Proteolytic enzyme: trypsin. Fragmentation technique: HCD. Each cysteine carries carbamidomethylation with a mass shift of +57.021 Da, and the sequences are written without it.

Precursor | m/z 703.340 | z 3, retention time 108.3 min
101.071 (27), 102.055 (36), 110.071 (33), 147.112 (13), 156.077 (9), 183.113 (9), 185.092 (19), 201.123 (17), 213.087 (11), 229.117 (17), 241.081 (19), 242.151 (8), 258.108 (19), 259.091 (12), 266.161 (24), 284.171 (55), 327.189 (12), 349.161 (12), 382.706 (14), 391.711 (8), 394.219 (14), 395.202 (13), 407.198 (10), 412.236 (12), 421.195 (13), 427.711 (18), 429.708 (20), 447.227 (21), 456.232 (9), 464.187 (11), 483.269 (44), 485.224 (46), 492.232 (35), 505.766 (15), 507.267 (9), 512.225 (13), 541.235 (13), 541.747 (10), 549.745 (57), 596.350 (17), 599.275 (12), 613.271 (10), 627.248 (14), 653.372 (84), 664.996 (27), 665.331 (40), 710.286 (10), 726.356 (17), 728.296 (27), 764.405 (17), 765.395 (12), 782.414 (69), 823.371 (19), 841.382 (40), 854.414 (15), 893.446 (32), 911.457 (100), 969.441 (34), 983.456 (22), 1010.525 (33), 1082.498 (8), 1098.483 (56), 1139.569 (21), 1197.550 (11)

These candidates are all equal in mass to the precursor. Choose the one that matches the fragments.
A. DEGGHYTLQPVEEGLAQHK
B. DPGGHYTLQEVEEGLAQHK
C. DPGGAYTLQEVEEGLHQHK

DPGGHYTLQEVEEGLAQHK, candidate B. Matching the b and y ions to the spectrum gives 17 for A, 25 for B and 4 for C.

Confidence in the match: 99%
Annotation: 101.071 Imm-Q, 102.055 Imm-E, 110.071 Imm-H, 147.112 y1+, 185.092 a2+, 201.123 internal-EV-CO, 213.087 b2+, 229.117 internal-EV, 241.081 internal-EE-H2O, 242.151 internal-LQ, 258.108 internal-QE, 259.091 internal-EE, 266.161 y2-H2O+, 284.171 y2+, 327.189 y6++, 349.161 internal-PGGH, 382.706 y7-H2O++, 391.711 y7++, 394.219 y3-H2O+, 395.202 y3-NH3+, 421.195 b8++, 447.227 y8-H2O++, 456.232 y8++, 464.187 b5+, 483.269 y4+, 485.224 b9++, 505.766 y9++, 512.225 internal-PGGHY, 541.235 b10-NH3++, 549.745 b10++, 596.350 y5+, 599.275 b11++, 613.271 internal-PGGHYT, 627.248 b6+, 653.372 y6+, 664.996 y18+++, 665.331 y18+++ M+1, 710.286 b7-H2O+, 728.296 b7+, 764.405 y7-H2O+, 765.395 y7-NH3+, 782.414 y7+, 823.371 b8-H2O+, 841.382 b8+, 893.446 y8-H2O+, 911.457 y8+, 969.441 b9+, 1010.525 y9+, 1098.483 b10+, 1139.569 y10+, 1197.550 b11+